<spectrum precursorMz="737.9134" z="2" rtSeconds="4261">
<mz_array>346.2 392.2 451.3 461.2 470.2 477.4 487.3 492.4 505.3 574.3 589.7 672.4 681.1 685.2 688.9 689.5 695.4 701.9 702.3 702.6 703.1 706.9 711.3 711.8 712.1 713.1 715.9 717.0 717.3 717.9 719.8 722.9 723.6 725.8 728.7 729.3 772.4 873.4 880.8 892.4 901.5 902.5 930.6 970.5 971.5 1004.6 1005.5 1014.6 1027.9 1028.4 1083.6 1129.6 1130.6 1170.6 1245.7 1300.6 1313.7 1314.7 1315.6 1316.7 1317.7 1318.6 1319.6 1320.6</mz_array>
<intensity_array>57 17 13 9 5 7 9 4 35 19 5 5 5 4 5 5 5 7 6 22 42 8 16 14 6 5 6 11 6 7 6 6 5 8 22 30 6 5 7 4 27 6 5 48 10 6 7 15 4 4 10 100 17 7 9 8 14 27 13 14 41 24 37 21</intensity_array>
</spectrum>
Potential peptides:
1) (+304.21)-SLPGLEIDGNR (near certain, 99%)
PTMs: a TMTpro tag on the N-terminus | Molecular formula: C57[13C]7H108N16[15N]2O21 | Precursor mass error: +0.7 ppm | Backbone bonds with an ion: 8 of 10 | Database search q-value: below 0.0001 | Protein: Dihydrolipoyl dehydrogenase (KY5_2165, A0A291Q6R6) | Location: 148-158 | Observed mass: 1473.812 Da | Residues whose order the peaks leave open: G4-L5, G9-N10
Ions assigned: 346.2: y3 | 392.2: b1 | 461.2: y4 | 477.4: a2 | 487.3: b2-H2O | 505.3: b2 | 574.3: y5 | 728.7: prec-H2O++ | 772.4: b5 | 873.4: y8 | 901.5: b6 | 902.5: b6 13C | 970.5: y9 | 971.5: y9 13C | 1014.6: b7 | 1083.6: y10 | 1129.6: b8 | 1130.6: b8 13C | 1300.6: b10

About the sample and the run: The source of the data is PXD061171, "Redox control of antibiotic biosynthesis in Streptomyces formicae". Sample organism: Streptomyces formicae. Recorded for this sample: material: whole-cell biomass; medium: SFM agar; time: 5 days growth. Digestion enzyme: trypsin. Spectra were acquired by CID fragmentation; the instrument was Orbitrap Eclipse. Fragment m/z values are accurate only to about 0.5.